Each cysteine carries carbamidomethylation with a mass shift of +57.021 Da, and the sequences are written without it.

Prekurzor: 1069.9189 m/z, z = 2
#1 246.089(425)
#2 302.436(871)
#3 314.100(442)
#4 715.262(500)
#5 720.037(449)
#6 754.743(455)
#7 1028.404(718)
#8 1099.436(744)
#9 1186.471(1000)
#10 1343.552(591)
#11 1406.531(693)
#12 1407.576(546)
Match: EDSCQLGYSAGPCM[Oxidation]GM[Oxidation]TSR - possible, 60%
Fragment assignments: 314.100 [b3-H2O], 715.262 [b6-H2O], 1028.404 [y9], 1099.436 [y10], 1186.471 [y11], 1406.531 [y13]

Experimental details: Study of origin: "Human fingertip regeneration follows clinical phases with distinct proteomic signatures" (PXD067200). Origin (species): Homo sapiens. Sample conditions: material: wound fluid; clinical group: fingertip amputation wound; treatment: silicone finger cap. Protease for the digest: trypsin. For these measurements the instrument was Q Exactive HF.